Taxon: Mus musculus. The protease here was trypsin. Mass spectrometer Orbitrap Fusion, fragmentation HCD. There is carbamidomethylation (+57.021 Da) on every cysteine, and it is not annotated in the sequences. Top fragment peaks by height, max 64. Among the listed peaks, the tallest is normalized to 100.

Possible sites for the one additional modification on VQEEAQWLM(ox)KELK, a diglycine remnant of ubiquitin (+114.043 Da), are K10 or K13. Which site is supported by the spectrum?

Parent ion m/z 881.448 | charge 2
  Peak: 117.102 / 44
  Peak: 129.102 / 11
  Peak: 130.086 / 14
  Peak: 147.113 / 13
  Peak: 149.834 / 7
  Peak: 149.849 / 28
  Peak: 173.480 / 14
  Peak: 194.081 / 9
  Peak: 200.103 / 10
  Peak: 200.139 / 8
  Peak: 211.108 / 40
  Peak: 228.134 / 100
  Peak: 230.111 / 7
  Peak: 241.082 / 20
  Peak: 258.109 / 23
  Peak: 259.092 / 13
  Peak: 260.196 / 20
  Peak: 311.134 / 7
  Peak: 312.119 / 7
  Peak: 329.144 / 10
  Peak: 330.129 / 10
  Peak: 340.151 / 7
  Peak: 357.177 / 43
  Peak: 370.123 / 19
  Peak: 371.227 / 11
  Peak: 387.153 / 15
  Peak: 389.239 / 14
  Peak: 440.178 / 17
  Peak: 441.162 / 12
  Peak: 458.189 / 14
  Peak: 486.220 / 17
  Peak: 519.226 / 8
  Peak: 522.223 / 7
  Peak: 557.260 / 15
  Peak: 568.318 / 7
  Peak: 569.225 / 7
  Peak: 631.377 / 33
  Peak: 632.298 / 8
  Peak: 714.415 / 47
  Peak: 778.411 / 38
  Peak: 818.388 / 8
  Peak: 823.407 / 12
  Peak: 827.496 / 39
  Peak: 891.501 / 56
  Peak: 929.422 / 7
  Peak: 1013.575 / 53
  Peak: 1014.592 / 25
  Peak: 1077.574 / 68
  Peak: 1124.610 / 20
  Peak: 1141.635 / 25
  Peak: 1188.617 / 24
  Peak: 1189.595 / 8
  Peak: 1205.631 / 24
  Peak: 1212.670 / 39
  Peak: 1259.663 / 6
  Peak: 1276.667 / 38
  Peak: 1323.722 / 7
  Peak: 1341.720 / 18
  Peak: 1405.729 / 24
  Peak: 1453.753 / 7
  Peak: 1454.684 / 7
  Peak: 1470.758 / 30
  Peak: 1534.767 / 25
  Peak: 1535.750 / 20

K10, not K13, is consistent with y1 at 147.113, y2 at 260.196 and y3 at 389.239. K10 is the modified position, so the peptide reads VQEEAQWLM(ox)K(gg)ELK.

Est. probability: 99%
Ions assigned:
ion	m/z
y1	147.11
y2	260.20
y3	389.24
y4	631.38
y5	778.41
y6	891.50
y7	1077.57
y8	1205.63
y9	1276.67
y11	1534.77
b2	228.13
b3	357.18
b4	486.22
b5	557.26
y1-H2O	129.10
y1-NH3	130.09
y3-H2O	371.23
y5-CH4SO	714.42
y6-CH4SO	827.50
y7-CH4SO	1013.58
y8-CH4SO	1141.64
y8-NH3	1188.62
y9-CH4SO	1212.67
y10-CH4SO	1341.72
y11-CH4SO	1470.76
b2-NH3	211.11
b3-NH3	340.15
a2	200.14
AQ internal	200.10
QE-CO internal	230.11
EE-H2O internal	241.08
QE internal	258.11
EE internal	259.09
EAQ-H2O internal	311.13
EEA-H2O internal	312.12
EAQ internal	329.14
EEA internal	330.13
QEE internal	387.15
QEEA internal	458.19
M(ox)K(gg)E internal	519.23